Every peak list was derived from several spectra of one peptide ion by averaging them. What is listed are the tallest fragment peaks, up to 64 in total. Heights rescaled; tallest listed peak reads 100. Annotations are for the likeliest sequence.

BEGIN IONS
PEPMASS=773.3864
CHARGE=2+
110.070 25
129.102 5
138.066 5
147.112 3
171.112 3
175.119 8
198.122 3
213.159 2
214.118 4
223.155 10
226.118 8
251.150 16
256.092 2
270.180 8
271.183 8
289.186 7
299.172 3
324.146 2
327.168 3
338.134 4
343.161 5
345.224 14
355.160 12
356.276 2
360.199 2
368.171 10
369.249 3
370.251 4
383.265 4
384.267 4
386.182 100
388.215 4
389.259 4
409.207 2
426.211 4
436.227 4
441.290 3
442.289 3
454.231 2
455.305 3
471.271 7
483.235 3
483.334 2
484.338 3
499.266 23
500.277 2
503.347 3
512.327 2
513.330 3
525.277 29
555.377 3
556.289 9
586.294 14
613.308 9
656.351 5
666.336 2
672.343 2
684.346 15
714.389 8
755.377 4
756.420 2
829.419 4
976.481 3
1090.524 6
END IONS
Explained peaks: 175.119: y1, 214.118: b2, 360.199: y3, 586.294: y5, 714.389: y6, 829.419: y7, 976.481: y8, 1090.524: y9
Interpretation: VNE[Methyl]VNFDKPENAR
Probability correct: 90%
Chemical formula: C66H104N20O23; Source protein: Transcription termination factor Rho (rho, P0AG30); Location: 116-128; Organism: Escherichia coli

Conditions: Taxon: Escherichia coli. MS2 fragmentation method: HCD.